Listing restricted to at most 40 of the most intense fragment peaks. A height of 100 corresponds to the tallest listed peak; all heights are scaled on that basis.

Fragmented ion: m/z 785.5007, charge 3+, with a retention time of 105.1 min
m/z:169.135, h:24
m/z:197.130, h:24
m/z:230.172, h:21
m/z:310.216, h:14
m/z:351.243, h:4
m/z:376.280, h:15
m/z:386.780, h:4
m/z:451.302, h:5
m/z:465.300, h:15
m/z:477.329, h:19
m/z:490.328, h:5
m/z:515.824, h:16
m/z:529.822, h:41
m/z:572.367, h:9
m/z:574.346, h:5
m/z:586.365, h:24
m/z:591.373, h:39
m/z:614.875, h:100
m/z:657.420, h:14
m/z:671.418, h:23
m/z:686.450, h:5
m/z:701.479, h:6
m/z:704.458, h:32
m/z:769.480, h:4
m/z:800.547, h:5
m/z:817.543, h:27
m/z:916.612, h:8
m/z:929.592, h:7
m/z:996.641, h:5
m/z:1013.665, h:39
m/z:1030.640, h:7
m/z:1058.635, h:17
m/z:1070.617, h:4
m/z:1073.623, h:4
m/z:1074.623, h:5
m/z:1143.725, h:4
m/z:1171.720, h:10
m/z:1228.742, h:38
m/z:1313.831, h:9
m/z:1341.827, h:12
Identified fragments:
169.135: int. PV-CO
197.130: int. PV
230.172: intact tag
310.216: int. IPV
351.243: b2^2
376.280: y1
465.300: b4^2
477.329: y2
529.822: b5^2
574.346: y3-NH3
586.365: b6^2
591.373: y3
614.875: b7^2
671.418: b8^2
686.450: y4-H2O
701.479: b2
704.458: y4
769.480: b10^2
800.547: b3
817.543: y5
916.612: y6
929.592: b4
996.641: y7-NH3
1013.665: y7
1030.640: a5
1058.635: b5
1143.725: a6
1171.720: b6
1228.742: b7
1313.831: a8
1341.827: b8
Call: [TMT6plex]-NK[TMT6plex]VEELGIPVLLNTK[TMT6plex], confident
Modified residues: a TMT 6/10/11-plex tag on the N-terminus, a TMT 6/10/11-plex tag on K2 and a TMT 6/10/11-plex tag on K15
Formula: C99[13C]12H191N22[15N]3O29
Monoisotopic mass: 2353.4553 Da
Cleavages seen: 13 of 14
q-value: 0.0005
Protein match: Urocanate reductase (Dhaf_4309, B8FUP4)
Position in protein: 180-194
Species: Desulfitobacterium hafniense
Neutral mass: 2353.480 Da

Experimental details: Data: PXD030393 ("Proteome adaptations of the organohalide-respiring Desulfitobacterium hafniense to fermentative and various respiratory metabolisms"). The sample analysed here came from Desulfitobacterium hafniense DCB-2. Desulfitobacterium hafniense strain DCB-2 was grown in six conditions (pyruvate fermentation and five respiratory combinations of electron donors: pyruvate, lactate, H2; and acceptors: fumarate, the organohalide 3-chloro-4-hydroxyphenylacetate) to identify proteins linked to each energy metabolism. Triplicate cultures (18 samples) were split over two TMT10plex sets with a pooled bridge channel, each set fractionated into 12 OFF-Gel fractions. Experimental condition: strain: DCB-2; material: cells; extract: OFF-Gel peptide fraction; fraction: 07. The digestion used trypsin. Acquired on Orbitrap Fusion Lumos with HCD.